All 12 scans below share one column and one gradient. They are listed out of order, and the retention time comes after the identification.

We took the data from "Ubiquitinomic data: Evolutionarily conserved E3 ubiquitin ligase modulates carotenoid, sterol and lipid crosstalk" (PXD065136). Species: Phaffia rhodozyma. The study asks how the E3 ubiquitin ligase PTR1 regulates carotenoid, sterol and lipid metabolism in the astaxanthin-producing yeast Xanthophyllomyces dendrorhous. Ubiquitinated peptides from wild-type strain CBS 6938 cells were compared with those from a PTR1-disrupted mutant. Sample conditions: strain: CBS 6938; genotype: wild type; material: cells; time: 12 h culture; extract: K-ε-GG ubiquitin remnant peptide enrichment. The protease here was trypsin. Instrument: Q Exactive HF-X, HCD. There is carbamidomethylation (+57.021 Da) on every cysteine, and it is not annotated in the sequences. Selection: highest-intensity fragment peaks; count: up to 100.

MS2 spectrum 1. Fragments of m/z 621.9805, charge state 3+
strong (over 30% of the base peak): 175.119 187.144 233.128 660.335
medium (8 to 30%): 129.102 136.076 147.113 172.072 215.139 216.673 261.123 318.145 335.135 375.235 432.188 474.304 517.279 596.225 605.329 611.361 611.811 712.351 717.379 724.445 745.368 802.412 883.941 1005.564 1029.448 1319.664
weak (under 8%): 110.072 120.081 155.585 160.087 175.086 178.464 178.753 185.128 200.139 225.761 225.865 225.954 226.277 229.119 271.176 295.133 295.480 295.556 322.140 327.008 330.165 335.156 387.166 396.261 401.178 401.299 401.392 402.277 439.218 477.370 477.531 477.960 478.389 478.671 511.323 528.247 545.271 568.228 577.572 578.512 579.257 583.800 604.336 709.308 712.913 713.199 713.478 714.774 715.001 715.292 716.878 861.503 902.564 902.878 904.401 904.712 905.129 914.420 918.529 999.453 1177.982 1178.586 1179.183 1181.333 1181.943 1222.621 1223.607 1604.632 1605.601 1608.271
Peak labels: 175.119 -> y1 +R, 375.235 -> y3 +SL, 474.304 -> y4 +V, 611.361 -> y5 +H, 724.445 -> y6 +I, 861.503 -> y7 +H, 918.529 -> y8 +G, 1005.564 -> y9 +S, 1222.621 -> y11 +GC, 611.811 -> y11++, 1319.664 -> y12 +P, 660.335 -> y12++, 716.878 -> y13++ +L, 802.412 -> y15++ +GN, 883.941 -> y16++ +Y, 261.123 -> b2 +PY, 318.145 -> b3 +G, 432.188 -> b4 +N, 545.271 -> b5 +L, 271.176 -> y2-NH3, 528.247 -> b5-NH3, 233.128 -> a2, 517.279 -> a5, 172.072 -> int. GN, 335.135 -> int. YGN, 596.225 -> int. PGCSGH, 110.072 -> imm H, 136.076 -> imm Y, 717.379 -> y13++ isotope
Candidate: PYGNLPGCSGHIHVSLR (near certain, 99%)
Eluted at 59.9 min

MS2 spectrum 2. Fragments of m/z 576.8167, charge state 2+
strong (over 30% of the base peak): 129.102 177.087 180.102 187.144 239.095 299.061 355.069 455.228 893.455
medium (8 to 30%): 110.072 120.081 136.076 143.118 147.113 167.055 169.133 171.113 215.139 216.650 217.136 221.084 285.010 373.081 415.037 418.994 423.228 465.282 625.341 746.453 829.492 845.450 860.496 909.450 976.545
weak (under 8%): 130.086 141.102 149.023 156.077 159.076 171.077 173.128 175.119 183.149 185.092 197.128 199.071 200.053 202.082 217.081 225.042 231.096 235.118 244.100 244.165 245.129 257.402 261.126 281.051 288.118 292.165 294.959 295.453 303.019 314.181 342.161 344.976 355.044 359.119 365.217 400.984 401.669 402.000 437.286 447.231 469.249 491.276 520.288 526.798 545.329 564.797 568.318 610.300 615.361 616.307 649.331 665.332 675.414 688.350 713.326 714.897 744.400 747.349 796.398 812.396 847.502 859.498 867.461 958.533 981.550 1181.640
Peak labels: 177.087 -> y2 +SA, 688.350 -> y7, 215.139 -> b2 +TI, 465.282 -> b4 +IH, 675.414 -> b6 +PL, 746.453 -> b7 +A, 847.502 -> b8 +T, 976.545 -> b9 +E, 159.076 -> y2-H2O, 288.118 -> y3-H2O, 197.128 -> b2-H2O, 829.492 -> b8-H2O, 958.533 -> b9-H2O, 187.144 -> a2, 437.286 -> a4, 110.072 -> imm H
Candidate: TIIHPLATESA (near certain, 99%)
Eluted at 52.0 min

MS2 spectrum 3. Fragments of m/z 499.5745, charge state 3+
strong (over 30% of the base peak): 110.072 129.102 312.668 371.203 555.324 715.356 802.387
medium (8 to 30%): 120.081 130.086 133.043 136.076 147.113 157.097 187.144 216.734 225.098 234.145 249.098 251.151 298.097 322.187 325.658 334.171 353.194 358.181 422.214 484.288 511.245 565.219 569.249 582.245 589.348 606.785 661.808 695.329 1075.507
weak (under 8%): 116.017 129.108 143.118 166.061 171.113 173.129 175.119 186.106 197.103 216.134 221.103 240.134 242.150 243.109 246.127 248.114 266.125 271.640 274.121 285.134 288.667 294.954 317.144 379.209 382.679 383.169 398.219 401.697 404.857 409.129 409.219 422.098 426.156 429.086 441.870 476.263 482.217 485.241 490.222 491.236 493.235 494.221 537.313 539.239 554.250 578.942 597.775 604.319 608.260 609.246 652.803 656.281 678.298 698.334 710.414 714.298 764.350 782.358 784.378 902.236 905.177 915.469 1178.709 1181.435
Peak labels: 147.113 -> y1 +K, 234.145 -> y2 +S, 371.203 -> y3 +H, 186.106 -> y3++, 484.288 -> y4 +I, 555.324 -> y5 +A, 715.356 -> y6 +C, 358.181 -> y6++, 802.387 -> y7 +S, 401.697 -> y7++, 915.469 -> y8 +I, 1075.507 -> y9 +C, 606.785 -> y10++ +H, 404.857 -> y10+++, 157.097 -> b1 +[+43.0058]-I, 422.214 -> b3 +QH, 582.245 -> b4 +C, 695.329 -> b5 +I, 782.358 -> b6 +S, 130.086 -> y1-NH3, 216.134 -> y2-H2O, 353.194 -> y3-H2O, 537.313 -> y5-H2O, 698.334 -> y6-NH3, 784.378 -> y7-H2O, 597.775 -> y10-H2O++, 661.808 -> y11-H2O++, 565.219 -> b4-NH3, 678.298 -> b5-NH3, 764.350 -> b6-H2O, 382.679 -> b6-H2O++, 383.169 -> b6-NH3++, 129.102 -> a1, 554.250 -> a4, 197.103 -> int. HS-CO, 225.098 -> int. HS, 246.127 -> int. CI-CO, 251.151 -> int. IH, 266.125 -> int. QH, 274.121 -> int. CI, 298.097 -> int. HC, 322.187 -> int. AIH, 409.219 -> int. AIHS, 426.156 -> int. QHC, 482.217 -> int. CAIH, 539.239 -> int. QHCI, 110.072 -> imm H, 133.043 -> imm C(cam)
Candidate: [+43.0058]-IQHCISCAIHSK (very likely, 90%)
Eluted at 67.5 min

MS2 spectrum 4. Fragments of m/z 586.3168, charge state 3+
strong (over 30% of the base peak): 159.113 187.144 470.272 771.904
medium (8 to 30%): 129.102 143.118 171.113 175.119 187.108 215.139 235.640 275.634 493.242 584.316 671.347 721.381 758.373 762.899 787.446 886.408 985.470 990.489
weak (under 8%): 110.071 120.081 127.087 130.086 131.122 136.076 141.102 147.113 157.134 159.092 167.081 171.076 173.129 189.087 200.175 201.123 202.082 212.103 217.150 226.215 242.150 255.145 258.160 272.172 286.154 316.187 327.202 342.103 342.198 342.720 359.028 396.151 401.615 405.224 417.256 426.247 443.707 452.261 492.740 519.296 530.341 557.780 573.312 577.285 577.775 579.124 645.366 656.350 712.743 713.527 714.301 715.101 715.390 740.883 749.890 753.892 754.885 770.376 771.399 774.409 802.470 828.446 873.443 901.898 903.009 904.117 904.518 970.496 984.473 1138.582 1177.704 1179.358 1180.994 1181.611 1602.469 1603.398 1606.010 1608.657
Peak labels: 175.119 -> y1 +R, 272.172 -> y2 +P, 470.272 -> y4 +PT, 235.640 -> y4++, 584.316 -> y5 +N, 671.347 -> y6 +S, 873.443 -> y8 +TT, 970.496 -> y9 +P, 1138.582 -> y11 +PA, 721.381 -> y13++ +FR, 771.904 -> y14++ +T, 828.446 -> y15++ +L, 215.139 -> b2 +TL, 316.187 -> b3 +T, 787.446 -> b7, 255.145 -> y2-NH3, 452.261 -> y4-H2O, 762.899 -> y14-H2O++, 187.144 -> a2, 171.076 -> int. TS-H2O, 189.087 -> int. TS, 202.082 -> int. SN, 212.103 -> int. NP, 405.224 -> int. TFR, 120.081 -> imm F
Candidate: TLTFRPAPTTSNPTPR (near certain, 99%)
Eluted at 48.0 min

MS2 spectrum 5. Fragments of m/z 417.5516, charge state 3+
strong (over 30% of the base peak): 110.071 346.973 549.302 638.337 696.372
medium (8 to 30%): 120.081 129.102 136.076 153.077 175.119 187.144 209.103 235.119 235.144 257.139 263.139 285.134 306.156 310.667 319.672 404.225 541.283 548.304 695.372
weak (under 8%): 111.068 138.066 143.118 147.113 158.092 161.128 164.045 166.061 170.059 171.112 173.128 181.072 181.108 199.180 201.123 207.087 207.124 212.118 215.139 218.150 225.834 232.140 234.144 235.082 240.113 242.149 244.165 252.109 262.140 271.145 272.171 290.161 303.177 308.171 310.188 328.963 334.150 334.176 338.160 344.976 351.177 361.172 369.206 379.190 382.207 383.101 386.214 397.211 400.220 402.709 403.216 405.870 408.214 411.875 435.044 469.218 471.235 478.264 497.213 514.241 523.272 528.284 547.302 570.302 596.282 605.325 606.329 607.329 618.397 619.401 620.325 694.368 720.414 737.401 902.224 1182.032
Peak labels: 175.119 -> y1 +R, 232.140 -> y2 +G, 303.177 -> y3 +A, 404.225 -> y4 +T, 541.283 -> y5 +H, 271.145 -> y5++, 638.337 -> y6 +P, 319.672 -> y6++, 737.401 -> y7 +V, 369.206 -> y7++, 181.072 -> b1 +[+43.0058]-H, 252.109 -> b2 +A, 351.177 -> b3 +V, 514.241 -> b4 +Y, 158.092 -> y1-NH3, 386.214 -> y4-H2O, 523.272 -> y5-H2O, 262.140 -> y5-H2O++, 620.325 -> y6-H2O, 310.667 -> y6-H2O++, 153.077 -> a1, 411.875 -> prec-NH3+++, 334.176 -> int. AVY, 110.071 -> imm H, 136.076 -> imm Y
Candidate: [+43.0058]-HAVYVPHTAGR (very likely, 85%)
Eluted at 30.2 min

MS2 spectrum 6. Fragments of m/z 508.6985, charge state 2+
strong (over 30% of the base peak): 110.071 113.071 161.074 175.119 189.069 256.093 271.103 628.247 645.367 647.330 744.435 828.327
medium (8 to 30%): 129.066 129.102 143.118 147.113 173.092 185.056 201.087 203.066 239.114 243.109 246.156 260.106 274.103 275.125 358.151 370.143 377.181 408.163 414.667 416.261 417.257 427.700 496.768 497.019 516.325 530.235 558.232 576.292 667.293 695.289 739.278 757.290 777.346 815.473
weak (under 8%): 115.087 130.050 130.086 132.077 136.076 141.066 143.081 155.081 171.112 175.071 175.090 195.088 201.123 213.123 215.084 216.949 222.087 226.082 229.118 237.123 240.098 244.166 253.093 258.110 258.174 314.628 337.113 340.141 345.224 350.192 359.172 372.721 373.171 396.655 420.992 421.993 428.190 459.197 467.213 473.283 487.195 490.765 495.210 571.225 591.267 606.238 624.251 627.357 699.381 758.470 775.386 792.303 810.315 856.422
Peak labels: 271.103 -> y2 +HD, 408.163 -> y3 +H, 571.225 -> y4 +Y, 628.247 -> y5 +G, 314.628 -> y5++, 757.290 -> y6 +E, 828.327 -> y7 +A, 414.667 -> y7++, 189.069 -> b2 +GM, 260.106 -> b3 +A, 253.093 -> y2-H2O, 739.278 -> y6-H2O, 370.143 -> y6-H2O++, 810.315 -> y7-H2O, 161.074 -> a2, 240.098 -> int. AEG-H2O, 258.110 -> int. AEG, 358.151 -> int. GYH, 487.195 -> int. EGYH, 495.210 -> int. GYHH, 110.071 -> imm H, 136.076 -> imm Y
Candidate: GMAEGYHHD (near certain, 99%)
Eluted at 11.7 min

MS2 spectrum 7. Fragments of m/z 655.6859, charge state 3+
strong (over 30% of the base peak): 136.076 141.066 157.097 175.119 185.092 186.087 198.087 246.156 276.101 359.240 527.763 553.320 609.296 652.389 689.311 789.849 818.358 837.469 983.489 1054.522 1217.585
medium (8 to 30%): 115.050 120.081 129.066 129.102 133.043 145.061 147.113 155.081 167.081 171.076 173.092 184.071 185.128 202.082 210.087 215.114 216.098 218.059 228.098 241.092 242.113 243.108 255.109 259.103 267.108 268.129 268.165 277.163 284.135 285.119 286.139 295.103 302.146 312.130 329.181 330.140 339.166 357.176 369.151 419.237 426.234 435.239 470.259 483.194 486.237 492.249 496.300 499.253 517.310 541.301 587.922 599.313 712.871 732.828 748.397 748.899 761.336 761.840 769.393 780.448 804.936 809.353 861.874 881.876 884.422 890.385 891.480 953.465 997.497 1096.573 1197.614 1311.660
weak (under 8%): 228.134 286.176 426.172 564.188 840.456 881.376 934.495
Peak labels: 147.113 -> y1 +K, 517.310 -> y3 +K[+114.0429]Q, 769.393 -> y5 +DH, 884.422 -> y6 +D, 983.489 -> y7 +V, 492.249 -> y7++, 1096.573 -> y8 +I, 1197.614 -> y9 +T, 599.313 -> y9++, 712.871 -> y11++ +LN, 748.397 -> y12++ +A, 804.936 -> y13++ +L, 840.456 -> y14++ +A, 934.495 -> y16++ +ST, 185.092 -> b2 +PS, 286.139 -> b3 +T, 357.176 -> b4 +A, 470.259 -> b5 +L, 541.301 -> b6 +A, 129.102 -> y1-H2O, 167.081 -> b2-H2O, 268.129 -> b3-H2O, 339.166 -> b4-H2O, 157.097 -> a2, 329.181 -> a4, 268.165 -> int. TAL-H2O, 286.176 -> int. TAL, 748.899 -> y12++ isotope
Candidate: PSTALALNTIVDDHK[+114.0429]QK (near certain, 99%)
Eluted at 60.9 min

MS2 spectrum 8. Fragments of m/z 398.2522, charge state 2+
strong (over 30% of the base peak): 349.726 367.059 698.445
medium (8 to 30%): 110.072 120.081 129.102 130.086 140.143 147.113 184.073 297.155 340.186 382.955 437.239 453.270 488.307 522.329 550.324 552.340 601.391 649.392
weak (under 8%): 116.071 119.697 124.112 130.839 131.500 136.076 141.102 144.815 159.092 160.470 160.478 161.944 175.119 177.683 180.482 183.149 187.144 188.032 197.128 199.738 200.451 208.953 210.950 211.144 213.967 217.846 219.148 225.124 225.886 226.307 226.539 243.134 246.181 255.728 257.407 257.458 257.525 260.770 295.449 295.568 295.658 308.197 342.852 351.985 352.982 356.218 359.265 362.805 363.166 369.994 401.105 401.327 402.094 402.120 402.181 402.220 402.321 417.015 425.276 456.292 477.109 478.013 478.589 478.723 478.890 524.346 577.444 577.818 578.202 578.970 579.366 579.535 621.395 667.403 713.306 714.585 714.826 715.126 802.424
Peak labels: 147.113 -> y1 +K, 246.181 -> y2 +V, 359.265 -> y3 +L, 488.307 -> y4 +E, 601.391 -> y5 +L, 698.445 -> y6 +P, 349.726 -> y6++, 308.197 -> b3 +PPL, 437.239 -> b4 +E, 550.324 -> b5 +L, 649.392 -> b6 +V, 129.102 -> y1-H2O, 130.086 -> y1-NH3, 522.329 -> a5, 621.395 -> a6, 340.186 -> int. PLE, 356.218 -> int. LEL, 453.270 -> int. PLEL, 552.340 -> int. PLELV
Candidate: PPLELVK (near certain, 99%)
Eluted at 80.8 min

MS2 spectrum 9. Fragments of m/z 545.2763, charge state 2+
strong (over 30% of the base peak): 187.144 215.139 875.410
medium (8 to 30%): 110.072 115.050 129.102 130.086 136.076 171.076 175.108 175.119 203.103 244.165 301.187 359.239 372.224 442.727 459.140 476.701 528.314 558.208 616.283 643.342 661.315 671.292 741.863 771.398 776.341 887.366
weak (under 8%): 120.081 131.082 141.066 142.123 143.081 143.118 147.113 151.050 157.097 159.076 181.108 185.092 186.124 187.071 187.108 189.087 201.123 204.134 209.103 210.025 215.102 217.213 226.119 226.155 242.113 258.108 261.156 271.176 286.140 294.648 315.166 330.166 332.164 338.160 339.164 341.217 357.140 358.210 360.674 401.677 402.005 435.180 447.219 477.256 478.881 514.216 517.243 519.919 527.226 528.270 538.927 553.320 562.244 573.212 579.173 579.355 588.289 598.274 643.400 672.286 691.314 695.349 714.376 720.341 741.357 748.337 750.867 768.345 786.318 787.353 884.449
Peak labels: 147.113 -> y1 +K, 204.134 -> y2 +G, 447.219 -> y4 +NE, 562.244 -> y5 +D, 661.315 -> y6 +V, 776.341 -> y7 +D, 875.410 -> y8 +V, 215.139 -> b2 +TI, 129.102 -> y1-H2O, 130.086 -> y1-NH3, 186.124 -> y2-H2O, 187.108 -> y2-NH3, 315.166 -> y3-H2O, 187.144 -> a2
Candidate: TIVDVDNEGK (near certain, 99%)
Eluted at 31.2 min

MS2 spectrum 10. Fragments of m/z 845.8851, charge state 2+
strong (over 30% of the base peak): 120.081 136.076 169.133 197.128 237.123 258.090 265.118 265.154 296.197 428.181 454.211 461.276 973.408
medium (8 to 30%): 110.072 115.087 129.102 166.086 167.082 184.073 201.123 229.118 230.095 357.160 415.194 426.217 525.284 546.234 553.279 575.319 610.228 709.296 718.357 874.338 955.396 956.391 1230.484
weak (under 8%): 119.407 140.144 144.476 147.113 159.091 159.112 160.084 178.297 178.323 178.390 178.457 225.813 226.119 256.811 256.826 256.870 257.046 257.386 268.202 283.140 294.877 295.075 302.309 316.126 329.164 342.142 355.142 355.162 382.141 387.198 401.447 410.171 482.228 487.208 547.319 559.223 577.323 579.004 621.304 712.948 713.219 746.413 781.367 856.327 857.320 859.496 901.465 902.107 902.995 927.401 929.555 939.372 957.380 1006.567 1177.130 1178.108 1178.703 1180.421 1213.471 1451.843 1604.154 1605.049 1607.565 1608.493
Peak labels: 166.086 -> y1 +F, 265.154 -> y2 +V, 461.276 -> y4 +PV, 621.304 -> y5 +C, 718.357 -> y6 +P, 265.118 -> b2 +TY, 428.181 -> b3 +Y, 559.223 -> b4 +M, 874.338 -> b8, 973.408 -> b9 +V, 1230.484 -> b11 +PC, 410.171 -> b3-H2O, 856.327 -> b8-H2O, 857.320 -> b8-NH3, 955.396 -> b9-H2O, 1213.471 -> b11-NH3, 237.123 -> a2, 296.197 -> int. PVV, 316.126 -> int. SGGN, 355.142 -> int. PCP, 357.160 -> int. VPC, 382.141 -> int. YMS, 454.211 -> int. VPCP, 553.279 -> int. PCPVV, 120.081 -> imm F, 136.076 -> imm Y
Candidate: TYYMSGGNVPCPVVF (near certain, 99%)
Eluted at 87.9 min

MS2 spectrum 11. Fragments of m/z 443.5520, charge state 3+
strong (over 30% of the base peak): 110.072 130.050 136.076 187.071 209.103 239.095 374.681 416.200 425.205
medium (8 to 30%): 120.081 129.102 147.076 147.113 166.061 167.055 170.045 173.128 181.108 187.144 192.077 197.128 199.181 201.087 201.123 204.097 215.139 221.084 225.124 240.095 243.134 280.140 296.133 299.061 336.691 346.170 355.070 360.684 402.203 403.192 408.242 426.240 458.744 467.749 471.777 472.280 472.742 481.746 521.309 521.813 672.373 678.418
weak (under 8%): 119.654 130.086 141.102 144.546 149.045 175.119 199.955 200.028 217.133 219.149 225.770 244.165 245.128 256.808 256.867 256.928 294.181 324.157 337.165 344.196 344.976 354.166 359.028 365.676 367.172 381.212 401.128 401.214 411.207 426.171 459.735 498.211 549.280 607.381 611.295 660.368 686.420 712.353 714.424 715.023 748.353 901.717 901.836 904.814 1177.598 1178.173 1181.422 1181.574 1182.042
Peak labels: 147.076 -> y1 +Q, 204.097 -> y2 +G, 296.133 -> b3 +TGH, 367.172 -> b4 +A, 498.211 -> b5 +M, 611.295 -> b6 +L, 748.353 -> b7 +H, 374.681 -> b7++, 425.205 -> b8++ +T, 481.746 -> b9++ +L, 130.050 -> y1-NH3, 187.071 -> y2-NH3, 365.676 -> b7-H2O++, 416.200 -> b8-H2O++, 472.742 -> b9-H2O++, 110.072 -> imm H, 136.076 -> imm Y
Candidate: TGHAMLHTLYGQ (near certain, 99%)
Eluted at 46.3 min

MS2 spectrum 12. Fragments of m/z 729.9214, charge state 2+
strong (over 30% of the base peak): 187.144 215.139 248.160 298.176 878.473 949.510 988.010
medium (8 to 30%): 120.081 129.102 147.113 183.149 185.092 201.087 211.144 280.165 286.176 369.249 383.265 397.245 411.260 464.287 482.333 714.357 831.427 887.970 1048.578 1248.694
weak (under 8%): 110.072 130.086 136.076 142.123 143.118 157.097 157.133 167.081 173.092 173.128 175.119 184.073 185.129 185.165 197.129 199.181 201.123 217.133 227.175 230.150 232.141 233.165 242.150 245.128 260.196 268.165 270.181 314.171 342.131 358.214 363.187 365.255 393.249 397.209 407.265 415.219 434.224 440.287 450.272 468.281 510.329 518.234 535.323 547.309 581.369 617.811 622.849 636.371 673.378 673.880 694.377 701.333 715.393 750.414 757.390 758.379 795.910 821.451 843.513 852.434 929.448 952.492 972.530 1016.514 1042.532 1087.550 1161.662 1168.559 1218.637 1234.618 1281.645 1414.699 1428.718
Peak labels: 147.113 -> y1 +K, 260.196 -> y2 +I, 407.265 -> y3 +F, 464.287 -> y4 +G, 535.323 -> y5 +A, 636.371 -> y6 +T, 750.414 -> y7 +N, 821.451 -> y8 +A, 878.473 -> y9 +G, 949.510 -> y10 +A, 1048.578 -> y11 +V, 1161.662 -> y12 +L, 1248.694 -> y13 +S, 673.378 -> y14++ +P, 211.144 -> b2 +LP, 298.176 -> b3 +S, 411.260 -> b4 +L, 510.329 -> b5 +V, 581.369 -> b6 +A, 129.102 -> y1-H2O, 130.086 -> y1-NH3, 280.165 -> b3-H2O, 393.249 -> b4-H2O, 183.149 -> a2, 270.181 -> a3, 383.265 -> a4, 482.333 -> a5, 397.245 -> int. PSLV, 468.281 -> int. PSLVA, 120.081 -> imm F, 673.880 -> y14++ isotope
Candidate: LPSLVAGANTAGFIK (near certain, 99%)
Eluted at 84.3 min